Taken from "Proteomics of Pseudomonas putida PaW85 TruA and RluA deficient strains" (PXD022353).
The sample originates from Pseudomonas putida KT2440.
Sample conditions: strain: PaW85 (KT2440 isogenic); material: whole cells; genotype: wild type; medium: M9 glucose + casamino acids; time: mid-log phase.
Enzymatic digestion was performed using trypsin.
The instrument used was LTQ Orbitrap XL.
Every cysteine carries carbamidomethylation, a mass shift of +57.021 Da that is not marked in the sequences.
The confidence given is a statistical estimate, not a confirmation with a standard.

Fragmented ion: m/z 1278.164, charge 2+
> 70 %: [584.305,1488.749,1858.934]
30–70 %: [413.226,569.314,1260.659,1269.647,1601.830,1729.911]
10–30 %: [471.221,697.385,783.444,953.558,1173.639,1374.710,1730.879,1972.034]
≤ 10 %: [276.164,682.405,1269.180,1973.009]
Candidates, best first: {"NLDQLIEQINNSGYGLTLGVHTR": "high, 99%"}
PTMs: none
Chemical formula: C110H179N33O37
Share of listed intensity explained: 97%
From protein: Bifunctional protein PutA (putA, Q88D80)
Measured neutral mass: 2554.313 Da
Order not shown by the fragments: N1-Q4, G13-Y14, G15-L16, G19-V20, T22-R23
Peak identities: y2 276.164, y3 413.226, b4 471.221, y5 569.314, b5 584.305, y6 682.405, b6 697.385, y7 783.444, y9 953.558, y11 1173.639, y12 1260.659, p-H2O²⁺ 1269.180, p-NH3²⁺ 1269.647, y13 1374.710, y14 1488.749, y15 1601.830, y16 1729.911, y17 1858.934, y18 1972.034